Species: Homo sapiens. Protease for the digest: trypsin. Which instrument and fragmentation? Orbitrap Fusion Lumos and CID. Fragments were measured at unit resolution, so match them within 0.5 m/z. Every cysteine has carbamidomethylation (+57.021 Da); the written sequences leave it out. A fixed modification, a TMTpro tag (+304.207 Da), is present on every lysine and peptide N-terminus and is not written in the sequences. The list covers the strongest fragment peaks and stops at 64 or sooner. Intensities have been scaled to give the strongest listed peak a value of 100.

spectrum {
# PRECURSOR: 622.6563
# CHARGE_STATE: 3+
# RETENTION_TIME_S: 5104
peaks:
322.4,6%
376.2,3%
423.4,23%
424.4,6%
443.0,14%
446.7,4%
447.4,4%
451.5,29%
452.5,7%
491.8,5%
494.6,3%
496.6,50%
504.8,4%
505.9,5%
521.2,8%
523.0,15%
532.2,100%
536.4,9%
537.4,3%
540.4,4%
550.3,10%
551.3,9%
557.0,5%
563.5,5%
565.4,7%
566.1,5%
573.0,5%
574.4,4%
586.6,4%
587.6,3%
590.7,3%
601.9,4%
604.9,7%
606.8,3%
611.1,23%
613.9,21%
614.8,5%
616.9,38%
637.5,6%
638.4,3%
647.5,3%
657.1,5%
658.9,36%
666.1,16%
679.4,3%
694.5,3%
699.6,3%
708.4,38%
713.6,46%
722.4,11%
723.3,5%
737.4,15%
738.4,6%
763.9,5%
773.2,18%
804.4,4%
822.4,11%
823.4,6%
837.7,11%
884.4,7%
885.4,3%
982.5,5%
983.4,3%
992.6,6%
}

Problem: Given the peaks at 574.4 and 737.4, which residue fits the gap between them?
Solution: That is a gap of 163.0, so it matches tyrosine (Y) (residue mass 163.1).

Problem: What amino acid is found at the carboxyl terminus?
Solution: Arginine [R].

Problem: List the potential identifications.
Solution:
1) APTYFCGQTLTFR - secure

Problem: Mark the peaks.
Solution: 376.2: b1 | 423.4: y3 | 424.4: y3 13C | 443.0: b5++ | 491.8: y8++ | 523.0: b6++ | 536.4: y4 | 537.4: y4 13C | 565.4: y9++ | 574.4: b3 | 616.9: precursor-H2O+++ | 637.5: y5 | 638.4: y5 13C | 666.1: b9++ | 713.6: b10-H2O++ | 722.4: b10++ | 737.4: b4 | 738.4: b4 13C | 773.2: b11++ | 822.4: y7 | 823.4: y7 13C | 837.7: b12-H2O++ | 884.4: b5 | 885.4: b5 13C | 982.5: y8 | 983.4: y8 13C

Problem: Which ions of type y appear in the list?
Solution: y3, y4, y5, y7, y8 and y9.